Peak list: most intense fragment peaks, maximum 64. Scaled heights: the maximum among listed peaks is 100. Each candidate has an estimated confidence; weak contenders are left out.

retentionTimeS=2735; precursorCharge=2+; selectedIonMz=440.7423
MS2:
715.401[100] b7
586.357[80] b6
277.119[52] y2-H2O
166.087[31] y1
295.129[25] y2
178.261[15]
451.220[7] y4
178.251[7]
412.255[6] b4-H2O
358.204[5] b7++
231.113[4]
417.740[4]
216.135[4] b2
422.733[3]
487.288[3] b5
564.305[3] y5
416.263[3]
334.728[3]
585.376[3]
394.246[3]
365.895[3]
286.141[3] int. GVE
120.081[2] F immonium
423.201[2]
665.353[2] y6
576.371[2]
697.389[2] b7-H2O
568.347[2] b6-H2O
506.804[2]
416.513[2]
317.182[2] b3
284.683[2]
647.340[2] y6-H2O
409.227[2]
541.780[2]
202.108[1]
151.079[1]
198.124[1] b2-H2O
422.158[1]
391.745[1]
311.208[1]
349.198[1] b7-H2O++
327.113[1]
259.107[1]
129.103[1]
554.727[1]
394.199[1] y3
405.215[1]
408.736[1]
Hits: {"KSTIGVEF": "secure"}
Mods: none
Bond coverage: 6 of 7
Observed mass: 879.470 Da
Residues the ladder does not order: K1-S2

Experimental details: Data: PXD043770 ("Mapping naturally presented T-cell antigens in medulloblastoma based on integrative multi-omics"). Organism: Homo sapiens. The sample: material: brain tumor tissue; clinical group: medulloblastoma; extract: HLA class I immunoprecipitation (W6/32). No digest: the peptides were measured without adding a protease. Acquired on Orbitrap Fusion Lumos with CID.